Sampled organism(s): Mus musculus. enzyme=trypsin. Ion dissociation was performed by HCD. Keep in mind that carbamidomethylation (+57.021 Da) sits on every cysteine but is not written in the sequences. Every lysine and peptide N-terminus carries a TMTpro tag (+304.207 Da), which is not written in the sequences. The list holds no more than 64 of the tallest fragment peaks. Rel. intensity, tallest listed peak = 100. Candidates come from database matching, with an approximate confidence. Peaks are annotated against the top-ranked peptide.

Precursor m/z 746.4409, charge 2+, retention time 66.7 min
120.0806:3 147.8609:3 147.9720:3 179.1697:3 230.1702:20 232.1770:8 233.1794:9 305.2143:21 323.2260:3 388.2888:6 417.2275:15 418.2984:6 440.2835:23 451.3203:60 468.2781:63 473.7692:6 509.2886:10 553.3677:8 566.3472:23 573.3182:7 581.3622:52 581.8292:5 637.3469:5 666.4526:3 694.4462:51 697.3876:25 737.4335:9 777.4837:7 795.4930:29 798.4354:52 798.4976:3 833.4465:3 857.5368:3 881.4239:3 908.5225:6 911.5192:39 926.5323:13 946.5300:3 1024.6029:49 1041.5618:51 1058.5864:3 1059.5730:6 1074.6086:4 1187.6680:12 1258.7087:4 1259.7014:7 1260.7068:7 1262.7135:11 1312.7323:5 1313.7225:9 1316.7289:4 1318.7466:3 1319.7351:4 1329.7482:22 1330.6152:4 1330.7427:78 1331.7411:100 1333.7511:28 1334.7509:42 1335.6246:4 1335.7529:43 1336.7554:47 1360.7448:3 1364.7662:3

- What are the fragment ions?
  451.32 [y1] | 566.35 [y2] | 697.39 [y3] | 798.44 [y4] | 911.52 [y5] | 1024.60 [y6] | 468.28 [b1] | 581.36 [b2] | 694.45 [b3] | 795.49 [b4] | 926.53 [b5] | 1041.56 [b6] | 777.48 [b4-H2O] | 908.52 [b5-H2O] | 440.28 [a1] | 553.37 [a2] | 666.45 [a3] | 737.43 [p-H2O++] | 305.21 [cleaved tag]

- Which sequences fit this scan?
  1. YLLTMDK - 0.99

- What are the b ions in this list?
  b1, b2, b3, b4, b5 and b6.

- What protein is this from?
  SUMO-activating enzyme subunit 2 (Uba2, Q9Z1F9), residues 265 to 271.

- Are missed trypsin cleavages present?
  No, none.